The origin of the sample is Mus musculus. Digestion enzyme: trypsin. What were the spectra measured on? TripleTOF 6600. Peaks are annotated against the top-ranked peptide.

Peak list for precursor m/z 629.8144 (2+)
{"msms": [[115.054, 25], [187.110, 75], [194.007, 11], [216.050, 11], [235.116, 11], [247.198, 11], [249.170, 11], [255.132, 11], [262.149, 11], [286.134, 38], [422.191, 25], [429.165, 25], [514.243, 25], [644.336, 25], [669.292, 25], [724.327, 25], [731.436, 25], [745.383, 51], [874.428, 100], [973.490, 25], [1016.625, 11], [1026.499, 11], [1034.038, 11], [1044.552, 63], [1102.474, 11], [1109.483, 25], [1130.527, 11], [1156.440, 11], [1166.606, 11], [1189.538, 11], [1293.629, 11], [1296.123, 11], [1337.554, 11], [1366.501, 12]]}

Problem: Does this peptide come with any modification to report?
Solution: None.

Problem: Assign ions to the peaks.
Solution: [(644.336, "y4"), (745.383, "y5 +T"), (874.428, "y6 +E"), (973.490, "y7 +V"), (1044.552, "y8 +A"), (286.134, "b3 +DVA"), (514.243, "b5 +VE"), (1026.499, "y8-H2O"), (187.110, "a2")]

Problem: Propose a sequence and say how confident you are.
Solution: {"DVAVETWWPR": "99%"}

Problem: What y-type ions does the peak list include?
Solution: y4, y5, y6, y7 and y8.

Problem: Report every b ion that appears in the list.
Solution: b3 and b5.

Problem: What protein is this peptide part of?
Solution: Beta-mannosidase (Manba, Q8K2I4), residues 284 to 293.